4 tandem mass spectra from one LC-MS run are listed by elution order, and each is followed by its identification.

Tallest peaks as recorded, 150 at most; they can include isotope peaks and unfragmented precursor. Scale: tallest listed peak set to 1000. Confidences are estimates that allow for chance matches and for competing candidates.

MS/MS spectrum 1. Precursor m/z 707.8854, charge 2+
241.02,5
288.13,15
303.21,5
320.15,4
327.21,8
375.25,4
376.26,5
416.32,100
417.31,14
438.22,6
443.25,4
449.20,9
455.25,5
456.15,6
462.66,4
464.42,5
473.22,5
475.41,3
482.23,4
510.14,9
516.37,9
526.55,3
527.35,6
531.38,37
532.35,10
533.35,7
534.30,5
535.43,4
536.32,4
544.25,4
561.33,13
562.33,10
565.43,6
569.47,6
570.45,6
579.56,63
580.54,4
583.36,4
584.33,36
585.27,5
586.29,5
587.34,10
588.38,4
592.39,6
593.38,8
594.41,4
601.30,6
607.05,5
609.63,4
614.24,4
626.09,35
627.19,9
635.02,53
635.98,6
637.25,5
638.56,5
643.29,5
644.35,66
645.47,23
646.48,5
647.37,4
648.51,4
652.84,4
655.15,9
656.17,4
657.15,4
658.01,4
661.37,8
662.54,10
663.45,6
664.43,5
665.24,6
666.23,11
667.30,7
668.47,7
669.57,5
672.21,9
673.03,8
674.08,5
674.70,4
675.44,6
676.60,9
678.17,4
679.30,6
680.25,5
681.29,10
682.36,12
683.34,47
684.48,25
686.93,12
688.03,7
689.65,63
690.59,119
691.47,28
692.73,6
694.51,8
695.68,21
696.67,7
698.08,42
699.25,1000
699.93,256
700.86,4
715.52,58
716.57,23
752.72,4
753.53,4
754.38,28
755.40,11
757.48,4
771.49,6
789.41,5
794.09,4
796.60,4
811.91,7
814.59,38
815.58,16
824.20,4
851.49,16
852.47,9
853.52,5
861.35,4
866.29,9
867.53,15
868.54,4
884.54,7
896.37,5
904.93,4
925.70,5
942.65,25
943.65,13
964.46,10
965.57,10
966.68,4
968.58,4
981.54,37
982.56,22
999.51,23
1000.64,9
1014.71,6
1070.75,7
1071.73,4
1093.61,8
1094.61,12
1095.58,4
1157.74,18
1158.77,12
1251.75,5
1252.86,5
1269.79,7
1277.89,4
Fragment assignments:
y_3+	416.32
y_4+	531.38
y_5+	644.35
y_6+	715.52
y_7+	814.59
y_8+	942.65
y_10++	579.56
b_9+	999.51
b_5-NH3+	584.33
b_6-NH3+	683.34
b_7-NH3+	754.38
b_9-H2O+	981.54
precursor-H2O++	699.25
y_3+ iso1	417.31
y_4+ iso1	532.35
b_5-NH3+ iso1	585.27
y_5+ iso1	645.47
b_6-NH3+ iso1	684.48
y_6+ iso1	716.57
b_7-NH3+ iso1	755.40
y_7+ iso1	815.58
y_8+ iso1	943.65
b_9+ iso1	1000.64
Leading candidate: QESQQVALDLRK [99%]
Molecular formula: C59H103N19O21 | Theoretical neutral mass: 1413.7576 Da | Neutral mass: 1413.756 Da | Order not shown by the fragments: Q1-E2, S3-Q4, L10-K12

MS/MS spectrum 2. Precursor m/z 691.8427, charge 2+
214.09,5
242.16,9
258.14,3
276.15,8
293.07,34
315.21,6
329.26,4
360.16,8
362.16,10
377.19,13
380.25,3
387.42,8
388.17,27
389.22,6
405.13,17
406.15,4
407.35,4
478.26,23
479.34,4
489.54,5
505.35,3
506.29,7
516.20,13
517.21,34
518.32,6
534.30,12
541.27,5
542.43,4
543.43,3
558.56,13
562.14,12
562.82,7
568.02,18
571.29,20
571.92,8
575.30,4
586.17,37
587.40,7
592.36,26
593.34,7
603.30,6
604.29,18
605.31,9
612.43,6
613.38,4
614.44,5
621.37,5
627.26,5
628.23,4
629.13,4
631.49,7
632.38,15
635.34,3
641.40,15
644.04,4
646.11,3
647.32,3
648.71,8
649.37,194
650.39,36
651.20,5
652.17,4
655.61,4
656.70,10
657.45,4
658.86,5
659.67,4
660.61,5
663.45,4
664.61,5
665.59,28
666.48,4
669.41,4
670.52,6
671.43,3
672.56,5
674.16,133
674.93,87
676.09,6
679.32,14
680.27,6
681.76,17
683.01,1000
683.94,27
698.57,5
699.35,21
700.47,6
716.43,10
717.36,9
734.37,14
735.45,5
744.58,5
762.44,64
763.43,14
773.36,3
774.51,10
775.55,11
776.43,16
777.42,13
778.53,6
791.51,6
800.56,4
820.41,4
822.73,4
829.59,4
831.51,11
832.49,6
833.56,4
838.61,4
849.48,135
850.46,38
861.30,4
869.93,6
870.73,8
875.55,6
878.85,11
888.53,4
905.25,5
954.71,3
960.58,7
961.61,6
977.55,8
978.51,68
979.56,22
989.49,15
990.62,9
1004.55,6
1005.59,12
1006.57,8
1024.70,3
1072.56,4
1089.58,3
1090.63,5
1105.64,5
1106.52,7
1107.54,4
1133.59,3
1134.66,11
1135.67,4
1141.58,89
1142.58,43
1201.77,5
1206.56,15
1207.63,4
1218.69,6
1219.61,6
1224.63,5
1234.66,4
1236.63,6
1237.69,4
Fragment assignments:
y_4+	478.26
y_5+	592.36
y_6+	649.37
y_7+	762.44
y_8+	849.48
y_10+	1141.58
y_10++	571.29
b_3-NH3+	388.17
b_4-NH3+	517.21
precursor-H2O++	683.01
b_3-NH3+ iso1	389.22
y_4+ iso1	479.34
b_4-NH3+ iso1	518.32
y_5+ iso1	593.34
y_6+ iso1	650.39
y_7+ iso1	763.43
y_8+ iso1	850.46
y_10+ iso1	1142.58
Leading candidate: QLYESLGNTTEK [99%]
Molecular formula: C59H95N15O23 | Theoretical neutral mass: 1381.6725 Da | Neutral mass: 1381.671 Da | Order not shown by the fragments: Q1-L2, Y3-E4, T9-K12

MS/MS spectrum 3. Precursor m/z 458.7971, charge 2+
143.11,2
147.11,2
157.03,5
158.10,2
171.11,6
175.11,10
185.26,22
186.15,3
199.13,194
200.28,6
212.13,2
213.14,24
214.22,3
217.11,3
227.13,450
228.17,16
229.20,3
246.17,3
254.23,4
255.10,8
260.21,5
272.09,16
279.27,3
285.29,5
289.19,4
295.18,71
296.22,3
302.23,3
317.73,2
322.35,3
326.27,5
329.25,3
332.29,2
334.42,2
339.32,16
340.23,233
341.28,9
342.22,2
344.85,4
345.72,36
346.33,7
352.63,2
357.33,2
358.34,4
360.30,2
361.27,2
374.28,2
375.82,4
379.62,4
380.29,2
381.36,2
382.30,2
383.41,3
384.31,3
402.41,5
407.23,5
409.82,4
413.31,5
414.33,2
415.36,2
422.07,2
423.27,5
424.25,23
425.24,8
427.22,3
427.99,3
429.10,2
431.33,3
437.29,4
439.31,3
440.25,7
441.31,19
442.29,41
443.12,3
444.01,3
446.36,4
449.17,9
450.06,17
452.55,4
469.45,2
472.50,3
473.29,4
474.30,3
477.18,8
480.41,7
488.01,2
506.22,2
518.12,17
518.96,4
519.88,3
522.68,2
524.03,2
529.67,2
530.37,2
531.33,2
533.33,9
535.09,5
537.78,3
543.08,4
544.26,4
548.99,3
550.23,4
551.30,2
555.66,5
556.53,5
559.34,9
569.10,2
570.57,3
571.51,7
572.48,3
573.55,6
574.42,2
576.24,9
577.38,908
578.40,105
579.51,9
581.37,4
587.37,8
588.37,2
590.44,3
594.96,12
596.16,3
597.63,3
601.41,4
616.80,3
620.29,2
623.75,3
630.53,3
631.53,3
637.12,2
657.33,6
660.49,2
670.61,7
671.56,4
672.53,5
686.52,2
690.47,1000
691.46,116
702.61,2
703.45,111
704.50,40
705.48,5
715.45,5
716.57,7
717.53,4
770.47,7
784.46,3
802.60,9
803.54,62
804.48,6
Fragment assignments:
y_5+	577.38
y_6+	690.47
y_6++	345.72
y_7+	803.54
b_2+	227.13
b_3+	340.23
a_2+	199.13
y_5+ iso1	578.40
y_6+ iso1	691.46
y_7+ iso1	804.48
Leading candidate: ILIPGYLK [90%]
Molecular formula: C46H77N9O10 | Theoretical neutral mass: 915.5793 Da | Neutral mass: 915.580 Da | Order not shown by the fragments: P4-K8

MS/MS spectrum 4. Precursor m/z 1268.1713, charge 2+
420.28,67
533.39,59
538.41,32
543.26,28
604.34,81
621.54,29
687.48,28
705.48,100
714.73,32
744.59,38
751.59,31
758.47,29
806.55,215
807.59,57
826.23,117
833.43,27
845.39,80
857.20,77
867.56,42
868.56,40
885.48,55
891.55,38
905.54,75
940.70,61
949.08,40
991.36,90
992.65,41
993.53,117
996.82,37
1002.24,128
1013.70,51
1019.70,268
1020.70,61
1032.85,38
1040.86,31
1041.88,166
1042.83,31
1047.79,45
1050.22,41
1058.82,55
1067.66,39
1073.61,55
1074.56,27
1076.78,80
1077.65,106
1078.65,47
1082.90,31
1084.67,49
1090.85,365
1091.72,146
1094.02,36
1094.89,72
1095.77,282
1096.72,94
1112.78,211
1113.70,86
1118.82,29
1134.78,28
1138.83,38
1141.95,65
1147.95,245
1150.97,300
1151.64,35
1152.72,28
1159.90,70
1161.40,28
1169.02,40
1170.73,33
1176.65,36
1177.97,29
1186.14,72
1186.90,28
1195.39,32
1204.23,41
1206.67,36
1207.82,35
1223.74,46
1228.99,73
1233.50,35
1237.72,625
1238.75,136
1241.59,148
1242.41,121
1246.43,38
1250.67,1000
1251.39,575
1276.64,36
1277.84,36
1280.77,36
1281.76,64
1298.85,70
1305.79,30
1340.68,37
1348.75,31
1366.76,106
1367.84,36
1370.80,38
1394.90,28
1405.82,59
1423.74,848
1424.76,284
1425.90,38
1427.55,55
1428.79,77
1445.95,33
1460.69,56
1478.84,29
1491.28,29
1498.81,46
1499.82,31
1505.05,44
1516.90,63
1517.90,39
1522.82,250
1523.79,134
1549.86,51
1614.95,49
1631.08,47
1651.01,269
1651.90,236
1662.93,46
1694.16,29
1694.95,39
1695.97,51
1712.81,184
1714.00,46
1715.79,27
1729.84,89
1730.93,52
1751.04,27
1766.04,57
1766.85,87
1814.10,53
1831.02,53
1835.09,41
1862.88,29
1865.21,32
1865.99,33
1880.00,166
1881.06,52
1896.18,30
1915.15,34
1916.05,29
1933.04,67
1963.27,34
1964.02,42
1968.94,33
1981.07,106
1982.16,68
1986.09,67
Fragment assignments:
y_4+	420.28
y_5+	533.39
y_6+	604.34
y_7+	705.48
y_8+	806.55
y_9+	905.54
y_10+	1019.70
y_11+	1090.85
y_12+	1237.72
y_13+	1366.76
y_14+	1423.74
y_15+	1522.82
y_16+	1651.01
y_16++	826.23
y_17+	1766.04
y_18+	1880.00
y_19+	1981.07
y_19++	991.36
y_20++	1041.88
y_22++	1147.95
b_9+	1013.70
b_10+	1112.78
b_12+	1298.85
b_13+	1445.95
b_14+	1516.90
b_15+	1631.08
b_17+	1831.02
b_19++	1002.24
y_7-H2O+	687.48
y_13-H2O+	1348.75
y_14-H2O+	1405.82
b_5-NH3+	538.41
b_8-H2O+	867.56
b_10-NH3+	1095.77
b_12-H2O+	1280.77
b_12-NH3+	1281.76
b_13-NH3+	1428.79
b_17-NH3+	1814.10
b_18-NH3+	1915.15
b_19-NH3+	1986.09
a_10+	1084.67
y_8+ iso1	807.59
y_10+ iso1	1020.70
y_11+ iso1	1091.72
b_10-NH3+ iso1	1096.72
b_10+ iso1	1113.70
y_12+ iso1	1238.75
y_13+ iso1	1367.84
y_14+ iso1	1424.76
b_14+ iso1	1517.90
y_15+ iso1	1523.79
y_16+ iso1	1651.90
y_18+ iso1	1881.06
b_18-NH3+ iso1	1916.05
y_19+ iso1	1982.16
Leading candidate: QILVTTNDKVGEFANVTTALSDAK [99%]
Molecular formula: C110H183N29O39 | Theoretical neutral mass: 2534.3228 Da | Neutral mass: 2534.328 Da | Order not shown by the fragments: Q1-I2, L3-V4, S21-K24

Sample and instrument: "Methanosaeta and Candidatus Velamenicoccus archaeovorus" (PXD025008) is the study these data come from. Sample details: run type: fraction series; organism: Methanosaeta and Candidatus Velamenicoccus archaeovorus (enrichment culture); material: cells; medium: methanogenic medium with limonene as carbon source; fraction: gel slice 10. Peptides were produced with trypsin as the protease. Fragment spectra were generated by CID and measured on LTQ Orbitrap Velos. Fragment masses are of low resolution, good to about 0.5 m/z.